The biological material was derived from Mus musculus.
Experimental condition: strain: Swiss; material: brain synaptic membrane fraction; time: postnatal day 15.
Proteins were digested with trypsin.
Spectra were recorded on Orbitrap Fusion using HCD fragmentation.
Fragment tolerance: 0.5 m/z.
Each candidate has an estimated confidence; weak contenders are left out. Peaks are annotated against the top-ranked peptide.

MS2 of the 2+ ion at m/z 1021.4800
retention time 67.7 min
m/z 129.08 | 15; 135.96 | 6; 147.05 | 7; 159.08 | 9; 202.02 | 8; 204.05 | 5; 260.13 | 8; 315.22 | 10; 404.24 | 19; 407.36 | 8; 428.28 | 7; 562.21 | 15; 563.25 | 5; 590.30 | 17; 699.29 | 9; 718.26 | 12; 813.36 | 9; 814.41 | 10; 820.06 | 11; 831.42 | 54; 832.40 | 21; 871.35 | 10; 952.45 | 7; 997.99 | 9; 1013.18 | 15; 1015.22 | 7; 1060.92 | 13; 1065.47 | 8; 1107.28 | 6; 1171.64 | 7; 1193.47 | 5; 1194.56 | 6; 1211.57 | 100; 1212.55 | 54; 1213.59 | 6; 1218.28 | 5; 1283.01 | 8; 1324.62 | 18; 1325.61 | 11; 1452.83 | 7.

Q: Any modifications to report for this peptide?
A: Nope.

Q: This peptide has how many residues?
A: The peptide has 17 residues.

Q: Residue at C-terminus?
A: K, lysine.

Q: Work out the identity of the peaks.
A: 147.05 -> y1 +K; 260.13 -> y2 +L; 407.36 -> y3 +F; 699.29 -> y5 +YE; 871.35 -> y7 +GD; 1211.57 -> y10 +PQD; 1324.62 -> y11 +I; 1452.83 -> y12 +K; 820.06 -> y13++ +W; 202.02 -> b2 +NS; 404.24 -> b4 +SD; 590.30 -> b5 +W; 718.26 -> b6 +K; 831.42 -> b7 +I; 1171.64 -> b10 +PQD; 129.08 -> y1-H2O; 1193.47 -> y10-H2O; 1194.56 -> y10-NH3; 813.36 -> b7-H2O; 562.21 -> a5; 814.41 -> y6 or b7-NH3; 135.96 -> immonium Y; 159.08 -> immonium W; 832.40 -> b7 isotope; 1212.55 -> y10 isotope

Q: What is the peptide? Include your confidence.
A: NSSDWKIPQDGDYEFLK
Estimated confidence: confident

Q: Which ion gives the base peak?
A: m/z 1211.57: y10, the last 10 residues (PQDGDYEFLK), charge 1+.

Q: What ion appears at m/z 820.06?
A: Ion y13++ is the peak at m/z 820.06: the last 13 residues (WKIPQDGDYEFLK), charge 2+.

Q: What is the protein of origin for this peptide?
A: Serine/threonine-protein kinase 4 (Stk4, Q9JI11), residues 421 to 437.

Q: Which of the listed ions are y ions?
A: y1, y2, y3, y5, y7, y10, y11, y12 and y13.